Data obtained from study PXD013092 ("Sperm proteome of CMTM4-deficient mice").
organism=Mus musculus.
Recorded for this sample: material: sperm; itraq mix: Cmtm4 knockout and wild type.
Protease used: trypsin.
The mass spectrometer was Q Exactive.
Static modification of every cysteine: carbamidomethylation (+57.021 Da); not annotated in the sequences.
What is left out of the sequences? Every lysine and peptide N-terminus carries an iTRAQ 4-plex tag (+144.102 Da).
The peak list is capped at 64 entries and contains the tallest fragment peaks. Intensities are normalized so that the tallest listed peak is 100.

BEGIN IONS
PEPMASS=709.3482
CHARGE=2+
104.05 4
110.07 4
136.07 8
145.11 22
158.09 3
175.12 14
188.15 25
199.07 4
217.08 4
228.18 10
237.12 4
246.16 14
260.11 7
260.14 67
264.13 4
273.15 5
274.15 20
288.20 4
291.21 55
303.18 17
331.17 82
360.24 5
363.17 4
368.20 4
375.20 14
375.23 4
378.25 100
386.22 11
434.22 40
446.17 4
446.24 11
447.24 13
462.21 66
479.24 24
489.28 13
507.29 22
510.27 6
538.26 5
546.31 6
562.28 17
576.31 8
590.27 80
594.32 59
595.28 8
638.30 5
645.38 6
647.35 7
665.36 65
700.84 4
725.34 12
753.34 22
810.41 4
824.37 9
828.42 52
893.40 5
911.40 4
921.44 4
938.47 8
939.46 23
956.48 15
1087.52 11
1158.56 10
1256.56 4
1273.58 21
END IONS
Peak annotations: 104.05 -> immonium M; 136.07 -> immonium Y; 145.11 -> whole tag; 199.07 -> int(SE-H2O); 217.08 -> int(SE); 260.11 -> int(MQ); 260.14 -> b1; 291.21 -> y1; 303.18 -> a2; 331.17 -> b2; 360.24 -> y2-H2O; 363.17 -> int(QYA); 378.25 -> y2; 434.22 -> a3; 462.21 -> b3; 489.28 -> y3-H2O; 507.29 -> y3; 562.28 -> a4; 576.31 -> y4-H2O; 590.27 -> b4; 594.32 -> y4; 647.35 -> y5-H2O; 665.36 -> y5; 700.84 -> p-NH3 2+; 725.34 -> a5; 753.34 -> b5; 810.41 -> y6-H2O; 824.37 -> b6; 828.42 -> y6; 893.40 -> b7-H2O; 911.40 -> b7; 938.47 -> y7-H2O; 939.46 -> y7-NH3; 956.48 -> y7; 1087.52 -> y8; 1158.56 -> y9
Ranking: {"DAMQYASESK": 0.99}
Precursor error: +1.4 ppm | Cleavages seen: 9 of 9 | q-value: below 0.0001 | Precursor neutral mass: 1416.682 Da